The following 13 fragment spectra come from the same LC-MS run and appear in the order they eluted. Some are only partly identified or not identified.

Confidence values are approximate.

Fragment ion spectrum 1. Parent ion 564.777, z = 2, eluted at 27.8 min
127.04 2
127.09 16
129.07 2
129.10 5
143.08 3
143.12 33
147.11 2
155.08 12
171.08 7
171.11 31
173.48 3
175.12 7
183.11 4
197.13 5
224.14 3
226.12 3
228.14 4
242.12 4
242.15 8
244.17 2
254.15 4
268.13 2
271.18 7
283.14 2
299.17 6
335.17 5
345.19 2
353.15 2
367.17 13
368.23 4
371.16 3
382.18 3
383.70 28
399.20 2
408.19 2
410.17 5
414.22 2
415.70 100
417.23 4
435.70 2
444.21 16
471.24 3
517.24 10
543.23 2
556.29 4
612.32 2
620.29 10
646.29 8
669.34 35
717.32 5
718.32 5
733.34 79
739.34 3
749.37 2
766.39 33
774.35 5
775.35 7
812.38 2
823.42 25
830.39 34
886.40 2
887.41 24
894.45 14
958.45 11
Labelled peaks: int. GP-CO (127.09), int. AG (129.07), int. P(+15.99)G-CO (143.08), a2 (143.12), int. GP (155.08), int. P(+15.99)G (171.08), b2 (171.11), y1 (175.12), b3-H2O (224.14), int. AGP (226.12), int. P(+15.99)GA (242.12), b3 (242.15), int. GPP(+15.99) (268.13), a4 (271.18), b4 (299.17), y7-CH4SO²⁺ (335.17), y7²⁺ (367.17), y8-CH4SO²⁺ (383.70), y4-NH3 (399.20), y8²⁺ (415.70), y9-NH3²⁺ (435.70), y9²⁺ (444.21), y6 (620.29), y7-CH4SO (669.34), y7 (733.34), y8-CH4SO (766.39), y9-CH4SO (823.42), y8 (830.39), y9 (887.41), y10-CH4SO (894.45), y10 (958.45)
Rank 1: GLAGPP(+15.99)GM(+15.99)P(+15.99)GAR, probability 75%

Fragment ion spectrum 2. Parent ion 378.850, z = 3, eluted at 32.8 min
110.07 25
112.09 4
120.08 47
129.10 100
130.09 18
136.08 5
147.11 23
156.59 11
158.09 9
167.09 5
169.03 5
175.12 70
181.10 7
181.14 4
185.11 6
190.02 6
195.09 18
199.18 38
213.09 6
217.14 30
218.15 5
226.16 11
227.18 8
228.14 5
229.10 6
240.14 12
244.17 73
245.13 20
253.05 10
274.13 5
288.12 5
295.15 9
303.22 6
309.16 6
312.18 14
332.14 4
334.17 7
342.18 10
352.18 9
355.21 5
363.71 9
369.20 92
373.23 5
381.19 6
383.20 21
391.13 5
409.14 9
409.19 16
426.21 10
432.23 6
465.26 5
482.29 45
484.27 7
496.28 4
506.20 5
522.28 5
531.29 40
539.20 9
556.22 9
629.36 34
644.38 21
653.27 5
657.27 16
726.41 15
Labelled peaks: Imm-H (110.07), Imm-R-NH3 (112.09), Imm-F (120.08), y2²⁺ (156.59), y1-NH3 (158.09), int. GH-CO (167.09), y1 (175.12), y3²⁺ (185.11), int. GH (195.09), int. PF-CO (217.14), int. KP (226.16), int. PF (245.13), a2 (253.05), y2 (312.18), y3-NH3 (352.18), y6²⁺ (363.71), y3 (369.20), int. KPF (373.23), b3-H2O (391.13), b3 (409.14), y4-NH3 (465.26), y4 (482.29), b4 (506.20), y5 (629.36), b5 (653.27), y6 (726.41)
Rank 1: C(+47.98)EKPFLGHR, probability 85%

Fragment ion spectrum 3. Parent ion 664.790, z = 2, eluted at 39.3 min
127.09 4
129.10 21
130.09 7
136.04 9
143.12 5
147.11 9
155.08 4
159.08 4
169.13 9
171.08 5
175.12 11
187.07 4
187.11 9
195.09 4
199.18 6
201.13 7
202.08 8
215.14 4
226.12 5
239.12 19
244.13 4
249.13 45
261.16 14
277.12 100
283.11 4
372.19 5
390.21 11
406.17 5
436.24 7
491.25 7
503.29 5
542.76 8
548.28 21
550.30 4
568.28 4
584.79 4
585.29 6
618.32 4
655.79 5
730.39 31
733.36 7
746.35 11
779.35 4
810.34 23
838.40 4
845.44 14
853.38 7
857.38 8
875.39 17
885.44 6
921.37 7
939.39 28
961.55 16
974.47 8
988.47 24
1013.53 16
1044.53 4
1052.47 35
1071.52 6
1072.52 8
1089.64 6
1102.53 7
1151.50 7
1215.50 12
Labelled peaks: y1-H2O (129.10), y1-NH3 (130.09), y1 (147.11), int. GT (159.08), y2-NH3 (244.13), a2 (249.13), y2 (261.16), b2 (277.12), b3-H2O (372.19), b3 (390.21), int. M(+31.99)IE (406.17), y4 (491.25), y5 (548.28), precursor-H2O²⁺ (655.79), y7 (810.34), y8-CH4SO (875.39), b8-H2O (921.37), b8 (939.39), y9-CH4SO (988.47), y9 (1052.47), y10-CH4SO (1151.50), y10 (1215.50)
Rank 1: LM(+31.99)IEM(+15.99)DGTENK, probability 90%

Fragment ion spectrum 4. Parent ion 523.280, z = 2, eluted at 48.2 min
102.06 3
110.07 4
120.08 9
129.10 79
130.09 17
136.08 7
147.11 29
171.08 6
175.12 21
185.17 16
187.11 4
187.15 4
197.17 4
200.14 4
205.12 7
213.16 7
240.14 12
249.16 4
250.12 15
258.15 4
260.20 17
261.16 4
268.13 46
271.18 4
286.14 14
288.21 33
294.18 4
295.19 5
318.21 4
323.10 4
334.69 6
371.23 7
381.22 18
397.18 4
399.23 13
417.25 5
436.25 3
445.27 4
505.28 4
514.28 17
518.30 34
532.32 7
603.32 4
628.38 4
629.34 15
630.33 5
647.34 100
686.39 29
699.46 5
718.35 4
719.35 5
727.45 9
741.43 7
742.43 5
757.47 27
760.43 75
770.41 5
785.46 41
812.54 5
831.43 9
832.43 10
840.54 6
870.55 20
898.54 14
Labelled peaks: Imm-E (102.06), y1 (175.12), a2 (258.15), b2-H2O (268.13), y2-NH3 (271.18), b2 (286.14), y2 (288.21), a3 (371.23), b3-H2O (381.22), b3 (399.23), y3 (417.25), y7-NH3²⁺ (436.25), precursor-H2O²⁺ (514.28), y4 (518.30), y5-H2O (629.34), y5 (647.34), y6-H2O (742.43), y6 (760.43)
Rank 1: (+27.99)-EKIETELR, probability 55%; or EK(+27.99)IETELR, probability 30%
Localization is not certain.

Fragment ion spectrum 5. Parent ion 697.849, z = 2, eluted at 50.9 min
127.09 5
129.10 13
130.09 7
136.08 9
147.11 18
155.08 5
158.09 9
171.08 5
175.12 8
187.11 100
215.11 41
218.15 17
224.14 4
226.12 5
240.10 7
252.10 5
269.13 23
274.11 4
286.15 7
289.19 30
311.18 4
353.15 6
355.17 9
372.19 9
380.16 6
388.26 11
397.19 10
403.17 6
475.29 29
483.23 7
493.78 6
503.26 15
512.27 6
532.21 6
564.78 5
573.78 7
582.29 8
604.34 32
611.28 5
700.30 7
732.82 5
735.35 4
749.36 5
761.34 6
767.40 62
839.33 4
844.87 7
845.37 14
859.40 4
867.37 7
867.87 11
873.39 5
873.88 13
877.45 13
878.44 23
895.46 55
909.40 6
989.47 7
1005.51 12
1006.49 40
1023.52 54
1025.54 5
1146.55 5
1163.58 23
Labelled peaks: y1-H2O (129.10), y1-NH3 (130.09), Imm-Y (136.08), y1 (147.11), a2 (187.11), b2 (215.11), y2 (218.15), int. R(+0.98)Q (286.15), y3 (289.19), b3-NH3 (355.17), b3 (372.19), y4 (388.26), y5 (475.29), b4-NH3 (483.23), y9-H2O²⁺ (503.26), y9²⁺ (512.27), y10-NH3²⁺ (582.29), y6 (604.34), b5-NH3 (611.28), y7 (767.40), y8-H2O (877.45), y8-NH3 (878.44), y8 (895.46), y9-H2O (1005.51), y9-NH3 (1006.49), y9 (1023.52), y10-NH3 (1163.58)
Rank 1: DVR(+0.98)QQYESVAAK, probability 90%

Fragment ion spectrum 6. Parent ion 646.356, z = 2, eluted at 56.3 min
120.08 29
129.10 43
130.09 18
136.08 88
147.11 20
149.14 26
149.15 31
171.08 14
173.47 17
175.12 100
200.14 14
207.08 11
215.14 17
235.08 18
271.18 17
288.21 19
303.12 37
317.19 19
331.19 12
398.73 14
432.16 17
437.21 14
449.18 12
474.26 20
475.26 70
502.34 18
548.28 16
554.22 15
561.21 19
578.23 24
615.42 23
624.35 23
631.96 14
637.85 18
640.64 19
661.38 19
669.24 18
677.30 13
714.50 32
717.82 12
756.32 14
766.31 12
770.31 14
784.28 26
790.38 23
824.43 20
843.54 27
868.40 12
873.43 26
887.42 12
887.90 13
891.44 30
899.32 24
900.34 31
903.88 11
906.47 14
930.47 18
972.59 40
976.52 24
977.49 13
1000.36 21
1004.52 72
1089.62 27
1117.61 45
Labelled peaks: y1 (175.12), int. IT (215.14), y2-NH3 (271.18), y2 (288.21), b2-NH3 (303.12), b3-NH3 (432.16), b7-H2O²⁺ (437.21), b3 (449.18), y4 (502.34), b4-NH3 (561.21), b4 (578.23), y5 (615.42), precursor-NH3²⁺ (637.85), b5 (677.30), y6 (714.50), b6 (790.38), y7 (843.54), b7-H2O (873.43), b7 (891.44), y8 (972.59), a8 (976.52), b8 (1004.52), a9 (1089.62), b9 (1117.61)
Rank 1: M(+31.99)REEVITLIR, probability 85%

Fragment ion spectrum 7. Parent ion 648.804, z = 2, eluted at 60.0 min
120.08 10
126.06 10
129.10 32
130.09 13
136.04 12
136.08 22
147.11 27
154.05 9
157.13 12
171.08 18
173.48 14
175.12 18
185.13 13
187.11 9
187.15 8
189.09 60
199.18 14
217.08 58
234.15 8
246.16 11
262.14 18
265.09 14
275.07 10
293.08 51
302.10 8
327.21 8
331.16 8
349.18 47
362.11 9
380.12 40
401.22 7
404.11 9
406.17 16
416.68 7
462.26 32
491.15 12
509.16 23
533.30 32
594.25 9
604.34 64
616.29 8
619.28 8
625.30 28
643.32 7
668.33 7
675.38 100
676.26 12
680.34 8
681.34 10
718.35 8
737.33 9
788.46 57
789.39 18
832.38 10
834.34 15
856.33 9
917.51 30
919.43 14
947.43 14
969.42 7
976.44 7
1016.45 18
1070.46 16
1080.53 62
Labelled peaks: y1-H2O (129.10), y1-NH3 (130.09), y1 (147.11), int. LA-CO (157.13), int. LA (185.13), a2 (189.09), b2 (217.08), y2 (262.14), int. EM(+31.99)-CO (265.09), int. EM(+31.99)-H2O (275.07), int. EM(+31.99) (293.08), int. LAAA (327.21), y3-H2O (331.16), y3 (349.18), b3-H2O (362.11), b3 (380.12), int. M(+31.99)EL (406.17), y4 (462.26), b4-H2O (491.15), b4 (509.16), y5 (533.30), y6 (604.34), y7 (675.38), y8 (788.46), y9 (917.51), y10 (1080.53)
Rank 1: SEM(+31.99)ELAAALSDK, probability 90%

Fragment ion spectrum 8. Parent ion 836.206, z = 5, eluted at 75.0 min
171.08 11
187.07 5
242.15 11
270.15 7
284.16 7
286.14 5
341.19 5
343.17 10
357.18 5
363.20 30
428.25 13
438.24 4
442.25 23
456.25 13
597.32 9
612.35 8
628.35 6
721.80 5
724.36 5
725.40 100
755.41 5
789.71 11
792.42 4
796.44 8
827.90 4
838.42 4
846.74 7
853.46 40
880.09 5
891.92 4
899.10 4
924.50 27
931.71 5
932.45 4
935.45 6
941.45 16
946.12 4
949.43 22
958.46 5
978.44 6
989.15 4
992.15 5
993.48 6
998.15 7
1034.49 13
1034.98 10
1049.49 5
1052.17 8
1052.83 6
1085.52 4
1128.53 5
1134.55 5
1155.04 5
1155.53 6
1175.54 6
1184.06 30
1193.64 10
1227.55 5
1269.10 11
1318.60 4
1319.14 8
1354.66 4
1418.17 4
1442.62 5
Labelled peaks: y5²⁺ (363.20), y5 (725.40), y12²⁺ (755.41), b16-NH3²⁺ (935.45), b22²⁺ (1269.10)
Rank 1: EPFIVPVEPERTAEEYEDYGADEPAHERPPHARWR selected as M+2, probability 50%

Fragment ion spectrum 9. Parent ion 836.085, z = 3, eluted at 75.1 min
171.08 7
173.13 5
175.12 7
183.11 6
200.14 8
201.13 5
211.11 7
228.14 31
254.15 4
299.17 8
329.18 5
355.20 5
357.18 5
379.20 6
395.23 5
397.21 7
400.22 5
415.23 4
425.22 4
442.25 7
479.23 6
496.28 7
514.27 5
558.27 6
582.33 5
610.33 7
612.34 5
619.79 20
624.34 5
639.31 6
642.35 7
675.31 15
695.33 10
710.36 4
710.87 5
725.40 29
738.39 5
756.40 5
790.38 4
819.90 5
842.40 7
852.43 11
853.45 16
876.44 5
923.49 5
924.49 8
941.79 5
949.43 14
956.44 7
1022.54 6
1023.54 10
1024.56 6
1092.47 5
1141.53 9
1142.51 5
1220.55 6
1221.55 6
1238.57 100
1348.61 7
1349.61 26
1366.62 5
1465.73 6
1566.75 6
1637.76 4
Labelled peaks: int. TV-CO (173.13), int. TV-H2O (183.11), a2 (200.14), int. TV (201.13), b2-NH3 (211.11), b2 (228.14), b3 (299.17), int. TNI (329.18), int. NIE (357.18), y3 (395.23), b4 (400.22), b5 (514.27), y4 (558.27), b6-NH3 (610.33), y10²⁺ (619.79), y11-NH3²⁺ (675.31), y5 (695.33), b7-H2O (738.39), b7 (756.40), y6 (842.40), b9-NH3 (923.49), y7 (956.44), y9 (1141.53), y10-H2O (1220.55), y10-NH3 (1221.55), y10 (1238.57), y11-H2O (1348.61), y11-NH3 (1349.61), y11 (1366.62), y13 (1566.75)
Rank 1: LNATNIELATVQPGQNFHM(+31.99)FTK, probability 90%

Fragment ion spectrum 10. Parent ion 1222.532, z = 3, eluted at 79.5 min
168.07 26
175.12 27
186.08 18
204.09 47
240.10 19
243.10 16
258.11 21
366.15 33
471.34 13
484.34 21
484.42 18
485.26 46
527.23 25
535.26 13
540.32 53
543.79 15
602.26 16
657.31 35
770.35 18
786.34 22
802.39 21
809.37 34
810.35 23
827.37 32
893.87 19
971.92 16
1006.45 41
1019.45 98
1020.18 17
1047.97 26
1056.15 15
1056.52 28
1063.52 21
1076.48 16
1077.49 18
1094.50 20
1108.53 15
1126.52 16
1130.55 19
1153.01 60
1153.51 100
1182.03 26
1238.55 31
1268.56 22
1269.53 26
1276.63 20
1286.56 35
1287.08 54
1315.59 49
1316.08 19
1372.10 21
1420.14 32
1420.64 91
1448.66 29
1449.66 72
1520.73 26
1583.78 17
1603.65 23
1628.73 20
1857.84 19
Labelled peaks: y1 (175.12), y3 (485.26), b6-H2O (527.23), b7 (602.26), y5 (657.31), b9 (770.35), y6 (786.34), b10-H2O (809.37), b10-NH3 (810.35), b10 (827.37), y16²⁺ (893.87), y8 (1006.45), y19²⁺ (1019.45), y20²⁺ (1047.97), b13-H2O (1076.48), b13 (1094.50), y22²⁺ (1153.01), y9 (1153.51), y25²⁺ (1286.56), y28²⁺ (1420.14), y28²⁺ iso1 (1420.64), y29²⁺ (1448.66), b19 (1628.73)
Rank 1: GSQGSQGPAGPP(+15.99)GPP(+15.99)GPP(+15.99)GPPGPSGGGYDFGYEGDFYR, probability 30%

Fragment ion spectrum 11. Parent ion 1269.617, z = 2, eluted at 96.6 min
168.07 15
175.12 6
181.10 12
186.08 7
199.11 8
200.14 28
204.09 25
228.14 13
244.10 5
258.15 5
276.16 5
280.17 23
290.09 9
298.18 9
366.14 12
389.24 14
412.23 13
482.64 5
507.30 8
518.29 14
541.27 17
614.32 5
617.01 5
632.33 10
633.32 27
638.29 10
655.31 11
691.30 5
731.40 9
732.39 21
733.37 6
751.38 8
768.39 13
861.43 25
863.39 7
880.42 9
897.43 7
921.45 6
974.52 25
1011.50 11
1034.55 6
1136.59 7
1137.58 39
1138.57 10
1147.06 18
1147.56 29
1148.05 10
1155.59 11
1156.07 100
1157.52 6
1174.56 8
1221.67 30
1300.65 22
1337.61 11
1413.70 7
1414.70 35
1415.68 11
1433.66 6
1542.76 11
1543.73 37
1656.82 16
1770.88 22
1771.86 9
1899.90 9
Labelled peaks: int. PT-H2O (181.10), int. PT (199.11), a2 (200.14), b2 (228.14), int. NE (244.10), y2-H2O (258.15), y2 (276.16), int. PTV-H2O (280.17), int. PTV (298.18), y3 (389.24), int. PTVN (412.23), b5-H2O (507.30), y4 (518.29), int. PTVNE (541.27), y5 (633.32), int. PTVNEN (655.31), y6 (732.39), b7-NH3 (751.38), b7 (768.39), y7 (861.43), y8 (974.52), y9 (1137.58), y19-H2O²⁺ (1147.06), y19-NH3²⁺ (1147.56), y19²⁺ (1156.07), y10 (1300.65), y11 (1414.70), y12 (1543.73), y13 (1656.82), y14 (1770.88), y15 (1899.90)
Rank 1: NIPTVNENLENYYLEVN(+0.98)ELEK, probability 98%

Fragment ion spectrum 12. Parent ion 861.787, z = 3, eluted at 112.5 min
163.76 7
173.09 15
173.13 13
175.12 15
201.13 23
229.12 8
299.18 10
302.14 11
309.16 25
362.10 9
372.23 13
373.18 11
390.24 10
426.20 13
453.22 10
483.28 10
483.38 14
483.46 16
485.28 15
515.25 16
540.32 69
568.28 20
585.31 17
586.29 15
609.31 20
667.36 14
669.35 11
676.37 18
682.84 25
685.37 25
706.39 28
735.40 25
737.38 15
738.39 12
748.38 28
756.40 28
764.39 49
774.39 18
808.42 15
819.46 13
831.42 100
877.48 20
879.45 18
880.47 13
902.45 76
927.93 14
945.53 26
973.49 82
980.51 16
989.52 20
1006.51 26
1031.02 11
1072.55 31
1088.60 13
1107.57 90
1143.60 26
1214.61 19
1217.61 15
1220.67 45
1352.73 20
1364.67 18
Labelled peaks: b2 (173.09), y2-NH3 (201.13), b3 (302.14), y4 (372.23), b4 (373.18), b5-H2O (426.20), b6 (515.25), y6 (540.32), b7-H2O (568.28), b7 (586.29), b8-H2O (667.36), b8 (685.37), b9-H2O (738.39), b9 (756.40), y8 (774.39), y9 (831.42), y10 (902.45), y11 (973.49), y12 (1072.55), y13 (1143.60)
Rank 1: TAEAAAAVALGTVATAAAVAAGM(+31.99)APAGPAK, probability 40%

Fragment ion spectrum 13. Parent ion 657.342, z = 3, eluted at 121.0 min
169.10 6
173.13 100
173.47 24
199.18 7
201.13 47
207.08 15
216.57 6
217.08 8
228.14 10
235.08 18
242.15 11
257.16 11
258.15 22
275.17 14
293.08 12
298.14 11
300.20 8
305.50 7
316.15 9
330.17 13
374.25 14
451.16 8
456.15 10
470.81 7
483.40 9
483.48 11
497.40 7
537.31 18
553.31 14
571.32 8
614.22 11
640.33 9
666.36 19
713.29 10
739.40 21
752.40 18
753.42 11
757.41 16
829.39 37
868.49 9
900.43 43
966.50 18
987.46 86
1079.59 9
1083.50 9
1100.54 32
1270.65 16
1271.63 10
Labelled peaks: a2 (173.13), b2 (201.13), int. AM(+31.99)-CO (207.08), int. SE (217.08), int. VQ (228.14), int. AM(+31.99) (235.08), int. LAG (242.15), y2-H2O (257.16), y2-NH3 (258.15), y2 (275.17), int. M(+31.99)E (293.08), b3 (300.20), int. VSE (316.15), int. SEL (330.17), y3 (374.25), int. SAM(+31.99)E (451.16), int. M(+31.99)EY (456.15), y4 (537.31), y5 (666.36), b8-H2O (739.40), b8 (757.41), y6 (829.39), y7 (900.43), y8 (987.46), y9 (1100.54), y11 (1270.65)
Rank 1: SIVSELAGLLSAM(+31.99)EYVQK, probability 90%

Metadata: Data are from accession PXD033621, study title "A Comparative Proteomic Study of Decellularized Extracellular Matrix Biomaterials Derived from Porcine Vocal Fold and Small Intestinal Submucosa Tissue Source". The biological material was derived from Sus scrofa. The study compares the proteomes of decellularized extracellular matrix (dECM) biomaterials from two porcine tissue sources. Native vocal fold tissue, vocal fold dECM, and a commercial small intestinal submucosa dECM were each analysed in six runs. Sample details: material: small intestinal submucosa; treatment: decellularized (commercial). The proteins were cleaved with trypsin. MS instrument: Orbitrap Fusion.